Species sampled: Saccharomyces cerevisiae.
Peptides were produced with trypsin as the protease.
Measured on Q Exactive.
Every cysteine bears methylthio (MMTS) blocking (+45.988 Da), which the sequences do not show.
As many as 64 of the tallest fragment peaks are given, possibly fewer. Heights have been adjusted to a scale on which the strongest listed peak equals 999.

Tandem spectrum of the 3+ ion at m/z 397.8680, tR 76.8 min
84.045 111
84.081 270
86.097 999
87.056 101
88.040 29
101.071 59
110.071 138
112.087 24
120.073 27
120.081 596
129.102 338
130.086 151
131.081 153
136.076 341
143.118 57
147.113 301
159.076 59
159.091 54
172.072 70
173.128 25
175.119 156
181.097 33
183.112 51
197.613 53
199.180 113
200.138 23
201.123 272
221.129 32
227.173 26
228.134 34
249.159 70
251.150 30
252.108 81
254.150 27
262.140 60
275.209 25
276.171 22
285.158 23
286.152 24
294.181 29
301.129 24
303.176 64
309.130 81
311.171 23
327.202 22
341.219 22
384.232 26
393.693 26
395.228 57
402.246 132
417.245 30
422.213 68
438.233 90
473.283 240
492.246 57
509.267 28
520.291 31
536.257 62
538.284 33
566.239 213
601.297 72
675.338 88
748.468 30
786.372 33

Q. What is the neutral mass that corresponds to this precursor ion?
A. It comes to 1190.582 Da, via (m/z − 1.00728) × 3.

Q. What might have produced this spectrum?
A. NHGINFNTFK (0.99)

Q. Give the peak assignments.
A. [(86.097, "immonium L/I"), (120.081, "immonium F"), (129.102, "y1-H2O"), (147.113, "y1"), (84.081, "immonium K-NH3"), (130.086, "y1-NH3"), (110.071, "immonium H"), (87.056, "a1"), (252.108, "b2"), (309.130, "b3"), (422.213, "b4"), (536.257, "b5"), (395.228, "y3"), (492.246, "y4-NH3"), (228.134, "int(IN)"), (294.181, "y2"), (509.267, "y4"), (200.138, "int(IN-CO)"), (276.171, "y2-H2O")]

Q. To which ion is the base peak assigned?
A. Ion: immonium L/I. m/z: 86.097. Corresponds to the immonium ion of leucine or isoleucine.

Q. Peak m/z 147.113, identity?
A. m/z 147.113 corresponds to y1, i.e. the last residue (K), charge 1+.